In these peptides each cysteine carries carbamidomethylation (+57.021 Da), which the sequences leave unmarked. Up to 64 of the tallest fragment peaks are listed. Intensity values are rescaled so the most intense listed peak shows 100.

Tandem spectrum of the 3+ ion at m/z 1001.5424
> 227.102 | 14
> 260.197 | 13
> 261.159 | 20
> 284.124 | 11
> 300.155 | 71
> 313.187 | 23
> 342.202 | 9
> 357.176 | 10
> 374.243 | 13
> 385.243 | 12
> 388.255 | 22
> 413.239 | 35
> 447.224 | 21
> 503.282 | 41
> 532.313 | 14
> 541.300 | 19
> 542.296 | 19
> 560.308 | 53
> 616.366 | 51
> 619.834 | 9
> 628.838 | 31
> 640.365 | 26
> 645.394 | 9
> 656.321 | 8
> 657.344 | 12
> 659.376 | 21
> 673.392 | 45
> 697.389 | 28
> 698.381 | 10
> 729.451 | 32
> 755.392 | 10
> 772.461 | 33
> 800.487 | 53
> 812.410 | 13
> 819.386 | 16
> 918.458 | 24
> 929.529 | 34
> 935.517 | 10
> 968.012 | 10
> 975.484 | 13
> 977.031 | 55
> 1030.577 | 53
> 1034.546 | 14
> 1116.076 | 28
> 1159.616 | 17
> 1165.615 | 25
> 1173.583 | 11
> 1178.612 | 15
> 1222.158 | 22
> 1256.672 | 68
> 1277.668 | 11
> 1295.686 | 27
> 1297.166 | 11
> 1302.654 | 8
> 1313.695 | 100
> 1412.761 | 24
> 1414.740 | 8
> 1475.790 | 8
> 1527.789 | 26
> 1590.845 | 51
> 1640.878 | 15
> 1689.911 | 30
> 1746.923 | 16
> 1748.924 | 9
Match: ADIIFLVYDPSKLDVGPETEAILDQLK 0.99
Modifications: none; Chemical formula: C138H220N30O44; Monoisotopic mass: 3001.5900 Da; Precursor mass error: +5.1 ppm; Share of listed intensity explained: 84%; Neutral mass: 3001.605 Da
Fragment matches:
> 227.102 | 14 "int PE"
> 260.197 | 13 "y2"
> 261.159 | 20 "int IF"
> 284.124 | 11 "int GPE"
> 300.155 | 71 "b3"
> 313.187 | 23 "int PSK"
> 342.202 | 9 "int DII"
> 357.176 | 10 "int LDQ"
> 374.243 | 13 "int IIF"
> 385.243 | 12 "a4"
> 388.255 | 22 "y3"
> 413.239 | 35 "b4"
> 447.224 | 21 "n/a"
> 503.282 | 41 "y4"
> 532.313 | 14 "a5"
> 541.300 | 19 "int PSKLD"
> 542.296 | 19 "b5-18"
> 560.308 | 53 "b5"
> 616.366 | 51 "y5"
> 619.834 | 9 "y11-18^2+"
> 628.838 | 31 "y11^2+"
> 640.365 | 26 "int PSKLDV"
> 645.394 | 9 "a6"
> 656.321 | 8 "n/a"
> 657.344 | 12 "n/a"
> 659.376 | 21 "n/a"
> 673.392 | 45 "b6"
> 697.389 | 28 "n/a"
> 698.381 | 10 "n/a"
> 729.451 | 32 "y6"
> 755.392 | 10 "y14-18^2+"
> 772.461 | 33 "b7"
> 800.487 | 53 "y7"
> 812.410 | 13 "n/a"
> 819.386 | 16 "n/a"
> 918.458 | 24 "n/a"
> 929.529 | 34 "y8"
> 935.517 | 10 "b8"
> 968.012 | 10 "n/a"
> 975.484 | 13 "n/a"
> 977.031 | 55 "y18^2+"
> 1030.577 | 53 "y9"
> 1034.546 | 14 "y19^2+"
> 1116.076 | 28 "y20^2+"
> 1159.616 | 17 "y10"
> 1165.615 | 25 "y21^2+"
> 1173.583 | 11 "n/a"
> 1178.612 | 15 "n/a"
> 1222.158 | 22 "y22^2+"
> 1256.672 | 68 "y11"
> 1277.668 | 11 "n/a"
> 1295.686 | 27 "y23^2+"
> 1297.166 | 11 "n/a"
> 1302.654 | 8 "n/a"
> 1313.695 | 100 "y12"
> 1412.761 | 24 "y13"
> 1414.740 | 8 "n/a"
> 1475.790 | 8 "n/a"
> 1527.789 | 26 "y14"
> 1590.845 | 51 "b14"
> 1640.878 | 15 "y15"
> 1689.911 | 30 "b15"
> 1746.923 | 16 "b16"
> 1748.924 | 9 "n/a"

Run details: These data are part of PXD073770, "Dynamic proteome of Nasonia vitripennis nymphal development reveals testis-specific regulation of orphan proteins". The analysed material came from Nasonia vitripennis. Digestion protease: trypsin. Instrument | Q Exactive HF.